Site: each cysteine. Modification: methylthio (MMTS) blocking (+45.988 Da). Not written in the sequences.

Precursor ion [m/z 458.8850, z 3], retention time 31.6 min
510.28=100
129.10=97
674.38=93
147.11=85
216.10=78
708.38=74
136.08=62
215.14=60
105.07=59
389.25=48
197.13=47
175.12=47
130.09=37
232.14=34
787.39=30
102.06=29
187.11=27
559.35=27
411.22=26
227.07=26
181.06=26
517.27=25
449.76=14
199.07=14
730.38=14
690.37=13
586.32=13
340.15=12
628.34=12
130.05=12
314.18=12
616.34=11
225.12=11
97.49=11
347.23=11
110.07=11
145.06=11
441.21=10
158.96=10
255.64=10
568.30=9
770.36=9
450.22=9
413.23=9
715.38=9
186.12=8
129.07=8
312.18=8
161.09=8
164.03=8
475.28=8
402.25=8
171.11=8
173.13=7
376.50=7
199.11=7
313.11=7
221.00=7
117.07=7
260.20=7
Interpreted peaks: imm. H = 110.07; imm. Y = 136.08; y1 = 175.12; b2-NH3 = 199.07; b2 = 216.10; y4 2+ = 255.64; y2 = 312.18; y3 = 413.23; y4 = 510.28; y6-H2O = 690.37; y6 = 708.38
Best hit: SQYGSGSPTPTHR
Reliability: near certain
Modified residues: none
Molecular formula: C57H87N19O21
Calculated mass: 1373.6324 Da
Precursor error: +0.6 ppm
Bond coverage: 6 of 12
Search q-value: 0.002
Species: Saccharomyces cerevisiae
Neutral mass: 1373.633 Da

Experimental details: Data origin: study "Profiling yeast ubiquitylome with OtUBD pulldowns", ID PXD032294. Sample organism: Saccharomyces cerevisiae. Experimental condition: material: whole cell lysate, affinity pulldown eluate; medium: YPD; time: mid-exponential phase. Digestion was done with trypsin. Tandem mass spectra were obtained on Q Exactive.